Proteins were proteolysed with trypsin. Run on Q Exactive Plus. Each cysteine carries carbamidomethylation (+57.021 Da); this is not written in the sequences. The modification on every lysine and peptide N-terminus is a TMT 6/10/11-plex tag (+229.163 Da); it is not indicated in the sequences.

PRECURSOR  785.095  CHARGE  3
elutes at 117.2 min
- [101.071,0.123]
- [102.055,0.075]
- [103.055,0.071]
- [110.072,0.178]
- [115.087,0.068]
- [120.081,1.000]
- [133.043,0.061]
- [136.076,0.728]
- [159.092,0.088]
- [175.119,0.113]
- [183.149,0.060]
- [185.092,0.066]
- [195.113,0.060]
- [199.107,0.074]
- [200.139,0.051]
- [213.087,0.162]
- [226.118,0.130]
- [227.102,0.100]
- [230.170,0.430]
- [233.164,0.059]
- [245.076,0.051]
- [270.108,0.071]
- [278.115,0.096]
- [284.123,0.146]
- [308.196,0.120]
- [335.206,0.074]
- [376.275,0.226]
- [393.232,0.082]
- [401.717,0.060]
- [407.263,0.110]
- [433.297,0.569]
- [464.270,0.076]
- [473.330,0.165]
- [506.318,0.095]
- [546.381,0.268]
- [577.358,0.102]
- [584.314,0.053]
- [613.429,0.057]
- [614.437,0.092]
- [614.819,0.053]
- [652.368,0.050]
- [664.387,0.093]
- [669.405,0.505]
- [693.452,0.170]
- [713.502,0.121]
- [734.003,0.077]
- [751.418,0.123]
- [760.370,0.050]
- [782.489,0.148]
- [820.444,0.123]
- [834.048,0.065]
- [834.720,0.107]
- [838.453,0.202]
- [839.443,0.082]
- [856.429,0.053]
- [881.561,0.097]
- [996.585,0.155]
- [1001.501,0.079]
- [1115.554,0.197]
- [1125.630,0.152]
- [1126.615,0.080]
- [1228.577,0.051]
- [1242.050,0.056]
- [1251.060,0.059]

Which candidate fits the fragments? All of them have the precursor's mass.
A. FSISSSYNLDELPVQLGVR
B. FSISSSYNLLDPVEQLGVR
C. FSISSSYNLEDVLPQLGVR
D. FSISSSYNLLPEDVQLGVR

Result: C, FSISSSYNLEDVLPQLGVR. Matches (b and y ions) = 10 for A, 9 for B, 13 for C and 9 for D.

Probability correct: 99%
Ions assigned:
immonium Q: 101.071
immonium E: 102.055
immonium F: 120.081
immonium Y: 136.076
y1: 175.119
internal PQ: 226.118
cleaved tag: 230.170
internal ED: 245.076
internal YN: 278.115
y6++: 335.206
b2: 464.270
b3: 577.358
b4: 664.387
y6: 669.405
b5: 751.418
y7: 782.489
b6-H2O: 820.444
b6: 838.453
y8: 881.561
y9: 996.585
b8: 1115.554
y10: 1125.630